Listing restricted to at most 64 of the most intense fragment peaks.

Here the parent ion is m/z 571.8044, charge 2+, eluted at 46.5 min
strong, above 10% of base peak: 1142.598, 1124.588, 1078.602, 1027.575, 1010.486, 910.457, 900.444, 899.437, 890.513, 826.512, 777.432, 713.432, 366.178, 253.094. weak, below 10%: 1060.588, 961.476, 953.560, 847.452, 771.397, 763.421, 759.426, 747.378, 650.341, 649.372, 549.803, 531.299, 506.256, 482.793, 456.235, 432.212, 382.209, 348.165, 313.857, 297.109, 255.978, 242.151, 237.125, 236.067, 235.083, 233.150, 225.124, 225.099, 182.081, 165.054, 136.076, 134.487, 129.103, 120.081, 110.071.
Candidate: DHIQRIM[Oxidation]TL (99%)
Mods: oxidation on M7; Calculated monoisotopic mass: 1141.5914 Da; Precursor mass error: +2.5 ppm; Cleavages seen: 8 of 8; From protein: Protein Hook homolog 2 (HOOK2, Q96ED9); Location: 130-138; Protein's organism: Homo sapiens; Precursor neutral mass: 1141.594 Da
Fragment assignments:
  1142.598 precursor
  253.094 b2
  890.513 y7
  777.432 y6
  826.512 y7-CH4SO
  1027.575 y8
  910.457 b7
  366.178 b3
  713.432 y6-CH4SO
  225.099 a2
  649.372 y5
  650.341 b5
  235.083 b2-H2O
  506.256 b8++
  233.150 y2
  763.421 b6
  759.426 y6-H2O
  110.071 H immonium
  348.165 b3-H2O

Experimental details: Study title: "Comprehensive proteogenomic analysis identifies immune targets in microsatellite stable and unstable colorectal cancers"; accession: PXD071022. The sample was obtained from Homo sapiens. Sample conditions: material: primary tumor tissue (colon); clinical group: colorectal adenocarcinoma; extract: HLA class I peptides (W6/32 immunoprecipitation). Digestion protocol: none (no protease). Instrument of acquisition: Orbitrap Ascend.